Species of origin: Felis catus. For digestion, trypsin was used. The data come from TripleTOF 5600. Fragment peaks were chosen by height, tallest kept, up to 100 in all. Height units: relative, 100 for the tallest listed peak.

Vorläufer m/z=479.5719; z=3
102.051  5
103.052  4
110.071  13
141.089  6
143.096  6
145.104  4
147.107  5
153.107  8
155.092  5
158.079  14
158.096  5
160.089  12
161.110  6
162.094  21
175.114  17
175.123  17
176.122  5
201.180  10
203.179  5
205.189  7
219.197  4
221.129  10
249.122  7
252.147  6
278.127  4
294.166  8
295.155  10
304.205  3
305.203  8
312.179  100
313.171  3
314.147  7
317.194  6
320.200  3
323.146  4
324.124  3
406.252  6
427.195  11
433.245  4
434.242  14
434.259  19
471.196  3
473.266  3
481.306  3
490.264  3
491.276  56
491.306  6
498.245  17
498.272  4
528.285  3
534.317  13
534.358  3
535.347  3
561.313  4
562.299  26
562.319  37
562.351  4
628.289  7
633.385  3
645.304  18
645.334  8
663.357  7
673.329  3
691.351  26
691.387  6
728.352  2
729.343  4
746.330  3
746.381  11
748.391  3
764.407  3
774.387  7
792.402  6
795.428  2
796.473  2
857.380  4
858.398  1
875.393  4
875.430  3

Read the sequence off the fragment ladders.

The precursor at m/z 479.5719 with charge 3+ has a neutral mass of 1435.694 Da.

The y ions, taken from the C-terminus, build up from water plus a proton (19.018):
y2 312.179: +293.161 = a gap that may be H + R (this step gives no order)
y(n) 498.245: +186.066 = a gap that may be W, or A + D, or E + G (this step gives no order)
y(n) 645.304: +147.059 = F
y(n) 875.393: +230.089 = a gap that may be E + T, or M + V (this step gives no order)
From: last y ion; to: whole peptide (MH+); difference: 561.31 = a gap that may be A + W, or C(+57.02) + P, or E + Q, after taking off the terminal +304.21 (this step gives no order)

Take a proton (1.007) as the start and read the b series from the N-terminus:
b1 434.259: +433.252 = E with the terminal +304.21
b2 491.276: +57.017 = G
b3 562.319: +71.043 = A
b4 691.351: +129.032 = E
b5 792.402: +101.051 = T

These steps get as far as (itraq8)-EGAETF{186.066}{293.161}, leaving the gaps open.

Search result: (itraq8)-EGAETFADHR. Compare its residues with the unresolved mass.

AD accounts for the 186.066 gap (calc. 186.064).
HR accounts for the 293.161 gap (calc. 293.160).
Total: 1435.700 Da calculated, 1435.694 Da from the precursor.

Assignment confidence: 0.99
Ion assignments:
110.071  immonium H
158.096  y1-NH3
221.129  int(TF-CO)
249.122  int(TF)
294.166  y2-H2O
295.155  y2-NH3
312.179  y2
434.259  b1
471.196  int(FADH)
473.266  b2-H2O
491.276  b2
498.245  y4
534.317  a3
562.319  b3
628.289  y5-NH3
645.304  y5
663.357  a4
691.351  b4
728.352  y6-H2O
729.343  y6-NH3
764.407  a5
774.387  b5-H2O
792.402  b5
857.380  y7-H2O
875.393  y7